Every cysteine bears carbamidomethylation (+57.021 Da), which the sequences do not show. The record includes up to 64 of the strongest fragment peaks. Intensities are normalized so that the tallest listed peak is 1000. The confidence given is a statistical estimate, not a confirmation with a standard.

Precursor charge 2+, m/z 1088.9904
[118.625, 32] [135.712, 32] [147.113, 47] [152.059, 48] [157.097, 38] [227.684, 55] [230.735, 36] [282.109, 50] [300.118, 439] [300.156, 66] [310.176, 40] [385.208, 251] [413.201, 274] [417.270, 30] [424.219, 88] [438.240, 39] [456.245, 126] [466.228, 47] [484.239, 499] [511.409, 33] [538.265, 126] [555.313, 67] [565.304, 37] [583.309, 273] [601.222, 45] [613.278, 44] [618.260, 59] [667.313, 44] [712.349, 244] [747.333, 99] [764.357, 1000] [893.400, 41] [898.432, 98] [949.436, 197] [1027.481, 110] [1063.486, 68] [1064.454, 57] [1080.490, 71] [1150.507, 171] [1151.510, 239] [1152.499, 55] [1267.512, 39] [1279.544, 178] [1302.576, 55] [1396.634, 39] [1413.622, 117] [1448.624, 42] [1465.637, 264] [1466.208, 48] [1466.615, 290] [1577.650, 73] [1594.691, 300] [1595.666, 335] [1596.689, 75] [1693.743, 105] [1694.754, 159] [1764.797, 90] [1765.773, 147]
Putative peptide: PSDIAVEWESNGQPENNYK
Confidence: 0.99
Modified residues: none | Formula: C94H137N25O35 | Precursor error: -2.1 ppm | Share of listed intensity explained: 79% | Bond coverage: 15 of 18 | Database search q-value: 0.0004 | Neutral mass: 2175.966 Da | Order taken from the database: P1-D3, G12-Q13
Peaks accounted for:
y1 147.113
a2 157.097
b3-H2O 282.109
b3 300.118
int(DIA) 300.156
y2 310.176
a4 385.208
b4 413.201
y3 424.219
a5 456.245
b5-H2O 466.228
b5 484.239
y4 538.265
a6 555.313
b6-H2O 565.304
b6 583.309
y5 667.313
b7 712.349
y6-NH3 747.333
y6 764.357
b8 898.432
y8 949.436
b9 1027.481
y9 1063.486
parent-NH3++ 1080.490
y10 1150.507
y10 M+1 1151.510
y11 1279.544
b13 1413.622
y12-NH3 1448.624
y12 1465.637
y13-NH3 1577.650
y13 1594.691
y14 1693.743
y14 M+1 1694.754
y15 1764.797

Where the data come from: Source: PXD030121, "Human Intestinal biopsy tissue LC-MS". This one is from Homo sapiens. Experimental condition: material: colon biopsy tissue; clinical group: severe ulcerative colitis; treatment: none (no infliximab history). The proteins were cleaved with trypsin. The spectra come from Orbitrap Exploris 480, and fragmentation was by HCD.